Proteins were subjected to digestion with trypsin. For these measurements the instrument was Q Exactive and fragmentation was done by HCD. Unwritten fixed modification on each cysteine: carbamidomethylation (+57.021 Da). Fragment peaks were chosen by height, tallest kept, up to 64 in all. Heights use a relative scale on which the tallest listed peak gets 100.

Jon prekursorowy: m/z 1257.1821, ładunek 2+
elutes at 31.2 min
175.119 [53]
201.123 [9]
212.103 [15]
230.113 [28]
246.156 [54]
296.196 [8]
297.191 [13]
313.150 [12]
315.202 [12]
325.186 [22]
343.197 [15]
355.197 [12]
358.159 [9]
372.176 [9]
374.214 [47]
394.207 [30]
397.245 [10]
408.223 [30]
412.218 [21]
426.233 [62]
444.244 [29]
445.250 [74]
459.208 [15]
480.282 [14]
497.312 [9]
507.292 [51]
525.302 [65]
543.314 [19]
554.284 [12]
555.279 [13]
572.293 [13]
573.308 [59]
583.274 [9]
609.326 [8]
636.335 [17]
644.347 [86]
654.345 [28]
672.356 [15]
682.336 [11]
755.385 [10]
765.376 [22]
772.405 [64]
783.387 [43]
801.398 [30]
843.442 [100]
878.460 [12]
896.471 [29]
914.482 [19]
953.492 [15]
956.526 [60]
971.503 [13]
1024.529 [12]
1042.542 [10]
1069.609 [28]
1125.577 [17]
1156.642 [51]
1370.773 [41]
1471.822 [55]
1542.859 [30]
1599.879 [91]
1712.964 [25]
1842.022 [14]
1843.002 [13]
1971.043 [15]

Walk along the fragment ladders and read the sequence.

The precursor m/z of 1257.1821 at charge 2+ translates to a neutral mass of 2512.350 Da.

y fragments, read from the C-terminus, starting with one water and one proton (19.018):
y1 175.119: +156.101 = R
y2 246.156: +71.037 = A
y3 374.214: +128.058 = Q
y4 445.250: +71.036 = A
y5 573.308: +128.058 = Q
y6 644.347: +71.039 = A
y7 772.405: +128.058 = Q
y8 843.442: +71.037 = A
y9 956.526: +113.084 = L/I
y10 1069.609: +113.083 = L/I
y11 1156.642: +87.033 = S
y13 1370.773: +214.131 = a gap that could be L/I + T
y14 1471.822: +101.049 = T
y15 1542.859: +71.037 = A
y16 1599.879: +57.020 = G
y17 1712.964: +113.085 = L/I
y19 1971.043: +258.079 = a gap consistent with E + E
Between the last y ion and the whole peptide (MH+): 542.31 = a gap of unknown composition

Start at 1.007 (a proton) and follow the b series from the N-terminus:
b? 230.113: +229.106 = a gap that could be Q + T
b? 343.197: +113.084 = L/I
b? 444.244: +101.047 = T
b? 543.314: +99.070 = V
b? 672.356: +129.042 = E
b? 801.398: +129.042 = E
b? 914.482: +113.084 = L/I
b? 971.503: +57.021 = G
b? 1042.542: +71.039 = A

What the steps support is <229.106>LTVEELGAT<214.131>SLLAQAQAQAR; they leave the rest open. Mass does not tell L from I, so L stands for either.

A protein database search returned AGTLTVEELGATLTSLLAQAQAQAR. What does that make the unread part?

AGT weighs 229.106, for the gap of 229.106.
LT weighs 214.132, for the gap of 214.131.
Its calculated mass is 2512.350 Da, and the precursor gives 2512.350.

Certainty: 0.99
Labelled peaks: y1 (175.12) | internal-TV (201.12) | b3-H2O (212.10) | b3 (230.11) | y2 (246.16) | a4 (315.20) | b4-H2O (325.19) | b4 (343.20) | internal-VEE (358.16) | internal-EEL (372.18) | y3 (374.21) | b5-H2O (426.23) | b5 (444.24) | y4 (445.25) | internal-TVEE (459.21) | b6-H2O (525.30) | b6 (543.31) | y5 (573.31) | y6 (644.35) | b7-H2O (654.35) | b7 (672.36) | y7-NH3 (755.39) | y7 (772.41) | b8-H2O (783.39) | b8 (801.40) | y8 (843.44) | b9-H2O (896.47) | b9 (914.48) | b10-H2O (953.49) | y9 (956.53) | b10 (971.50) | b11-H2O (1024.53) | b11 (1042.54) | y10 (1069.61) | b12-H2O (1125.58) | y11 (1156.64) | y13 (1370.77) | y14 (1471.82) | y15 (1542.86) | y16 (1599.88) | y17 (1712.96) | y19 (1971.04)